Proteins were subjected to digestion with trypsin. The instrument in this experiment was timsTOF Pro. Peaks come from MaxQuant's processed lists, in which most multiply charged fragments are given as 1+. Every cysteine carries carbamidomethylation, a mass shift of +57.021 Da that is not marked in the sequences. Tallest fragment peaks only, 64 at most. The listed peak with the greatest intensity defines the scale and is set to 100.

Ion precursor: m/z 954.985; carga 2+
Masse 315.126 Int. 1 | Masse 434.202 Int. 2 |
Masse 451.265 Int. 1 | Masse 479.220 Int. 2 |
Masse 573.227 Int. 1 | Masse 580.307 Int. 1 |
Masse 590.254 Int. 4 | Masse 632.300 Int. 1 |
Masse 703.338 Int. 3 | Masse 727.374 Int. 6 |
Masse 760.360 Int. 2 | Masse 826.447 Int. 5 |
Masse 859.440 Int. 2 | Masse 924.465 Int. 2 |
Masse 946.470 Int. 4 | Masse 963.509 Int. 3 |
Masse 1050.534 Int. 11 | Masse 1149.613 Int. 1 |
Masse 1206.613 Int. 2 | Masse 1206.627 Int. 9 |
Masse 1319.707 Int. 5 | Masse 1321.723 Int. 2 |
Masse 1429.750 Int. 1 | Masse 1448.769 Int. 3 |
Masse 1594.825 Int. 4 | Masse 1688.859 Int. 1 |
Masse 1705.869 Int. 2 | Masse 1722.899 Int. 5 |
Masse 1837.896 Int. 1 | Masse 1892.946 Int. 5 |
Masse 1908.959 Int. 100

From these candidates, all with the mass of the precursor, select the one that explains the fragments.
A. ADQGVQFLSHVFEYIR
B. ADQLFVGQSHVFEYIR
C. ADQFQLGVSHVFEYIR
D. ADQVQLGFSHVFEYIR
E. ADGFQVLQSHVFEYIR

Option C, ADQFQLGVSHVFEYIR. How many b and y ions does each candidate match? 12 for A, 12 for B, 18 for C, 12 for D and 10 for E.

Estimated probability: 99%
Labelled peaks:
  451.265 y3
  580.307 y4
  727.374 y5
  826.447 y6
  963.509 y7
  1050.534 y8
  1149.613 y9
  1206.627 y10
  1319.707 y11
  1594.825 y13
  1722.899 y14
  1837.896 y15
  315.126 b3
  590.254 b5
  703.338 b6
  760.360 b7
  859.440 b8
  946.470 b9
  1429.750 y12-H2O
  1705.869 y14-NH3
  573.227 b5-NH3
  1908.959 precursor